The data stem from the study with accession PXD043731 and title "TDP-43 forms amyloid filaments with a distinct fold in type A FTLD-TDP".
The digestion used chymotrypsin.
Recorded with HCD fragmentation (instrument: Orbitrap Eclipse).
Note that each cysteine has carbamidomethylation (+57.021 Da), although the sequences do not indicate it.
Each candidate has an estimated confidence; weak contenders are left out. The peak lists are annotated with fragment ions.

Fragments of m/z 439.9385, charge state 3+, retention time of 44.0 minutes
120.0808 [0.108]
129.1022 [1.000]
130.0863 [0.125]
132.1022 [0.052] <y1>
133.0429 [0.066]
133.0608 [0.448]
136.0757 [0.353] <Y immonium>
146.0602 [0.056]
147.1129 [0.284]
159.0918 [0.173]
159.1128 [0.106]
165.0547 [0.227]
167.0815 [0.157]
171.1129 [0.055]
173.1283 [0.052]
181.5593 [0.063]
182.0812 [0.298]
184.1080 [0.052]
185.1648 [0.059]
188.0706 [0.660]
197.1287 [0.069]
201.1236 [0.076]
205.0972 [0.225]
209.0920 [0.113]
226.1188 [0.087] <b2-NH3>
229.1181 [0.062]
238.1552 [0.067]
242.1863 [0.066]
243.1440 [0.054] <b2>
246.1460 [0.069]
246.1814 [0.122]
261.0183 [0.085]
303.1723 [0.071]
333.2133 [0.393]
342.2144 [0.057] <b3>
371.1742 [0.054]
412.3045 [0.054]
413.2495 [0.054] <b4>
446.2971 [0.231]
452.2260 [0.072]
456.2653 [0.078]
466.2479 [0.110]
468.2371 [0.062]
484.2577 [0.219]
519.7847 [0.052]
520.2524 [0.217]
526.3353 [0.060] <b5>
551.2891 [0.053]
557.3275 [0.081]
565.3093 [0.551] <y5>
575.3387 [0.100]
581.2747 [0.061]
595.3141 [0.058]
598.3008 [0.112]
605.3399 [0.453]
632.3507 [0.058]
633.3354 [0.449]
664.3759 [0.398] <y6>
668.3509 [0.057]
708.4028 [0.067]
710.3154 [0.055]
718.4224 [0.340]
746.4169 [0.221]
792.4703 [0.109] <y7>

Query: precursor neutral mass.
1316.794 Da, which is the difference m/z − 1.00728 multiplied by 3.

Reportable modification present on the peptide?
No, there is none to report.

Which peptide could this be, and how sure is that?
1. NKVAIKVGGRYL, very high, 98%

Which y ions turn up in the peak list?
y1, y5, y6 and y7.